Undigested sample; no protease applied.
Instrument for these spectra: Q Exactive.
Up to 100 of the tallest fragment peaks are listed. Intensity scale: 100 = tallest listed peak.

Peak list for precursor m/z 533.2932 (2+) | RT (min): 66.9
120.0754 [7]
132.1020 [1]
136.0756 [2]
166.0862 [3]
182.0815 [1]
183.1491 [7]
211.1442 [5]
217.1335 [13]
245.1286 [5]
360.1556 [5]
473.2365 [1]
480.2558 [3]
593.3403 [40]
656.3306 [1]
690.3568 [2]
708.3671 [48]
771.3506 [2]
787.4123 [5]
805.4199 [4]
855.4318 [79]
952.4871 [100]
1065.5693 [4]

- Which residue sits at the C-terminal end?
  Phenylalanine (F)

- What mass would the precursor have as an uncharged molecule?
  M = (m/z − 1.00728) × 2 = 1064.572 Da.

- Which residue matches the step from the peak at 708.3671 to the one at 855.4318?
  The residue matching the gap of 147.0647 is phenylalanine (F), residue mass 147.0684.

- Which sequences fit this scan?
  #1 LPFDLRASF - firm

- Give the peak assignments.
  166.0862,y1
183.1491,a2
211.1442,b2
217.1335,PF-CO internal
245.1286,PF internal
360.1556,PFD internal
473.2365,b4
480.2558,y4
593.3403,y5
690.3568,y6-H2O
708.3671,y6
855.4318,y7
952.4871,y8
1065.5693,p